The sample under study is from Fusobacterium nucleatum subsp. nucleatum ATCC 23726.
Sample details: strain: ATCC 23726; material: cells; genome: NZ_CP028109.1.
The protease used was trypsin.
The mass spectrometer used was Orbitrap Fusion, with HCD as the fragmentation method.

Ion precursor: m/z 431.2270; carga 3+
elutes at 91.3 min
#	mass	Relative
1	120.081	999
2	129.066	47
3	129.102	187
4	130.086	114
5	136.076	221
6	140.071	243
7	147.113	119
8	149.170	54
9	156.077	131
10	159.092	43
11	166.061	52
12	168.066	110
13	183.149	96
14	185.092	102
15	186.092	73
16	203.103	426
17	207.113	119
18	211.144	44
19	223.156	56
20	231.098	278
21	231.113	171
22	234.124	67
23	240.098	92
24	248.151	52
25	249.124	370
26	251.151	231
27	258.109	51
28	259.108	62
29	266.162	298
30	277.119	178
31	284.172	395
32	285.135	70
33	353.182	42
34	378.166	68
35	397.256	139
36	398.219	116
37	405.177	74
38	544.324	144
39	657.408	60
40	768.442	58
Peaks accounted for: 147.113: y1+ | 284.172: y2+ | 397.256: y3+ | 544.324: y4+ | 657.408: y5+ | 231.098: b2+ | 378.166: b3+ | 129.102: y1-H2O+ | 130.086: y1-NH3+ | 266.162: y2-H2O+ | 768.442: y6-NH3+ | 203.103: a2+ | 223.156: internal LH-CO | 240.098: internal EQ-H2O | 249.124: internal EF-CO | 251.151: internal LH | 258.109: internal EQ | 259.108: internal EF-H2O | 277.119: internal EF | 398.219: internal FLH | 405.177: internal FEQ | 120.081: immonium F
Hits:
1. TEFEQLFLHK: high
Modifications: none | Chemical formula: C61H90N14O17 | Mass error: -1.3 ppm | Bond coverage: 7 of 9 | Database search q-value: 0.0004 | Species: Fusobacterium nucleatum | Observed mass: 1290.659 Da | Order not fixed by the main ion series: T1-E2, E4-Q5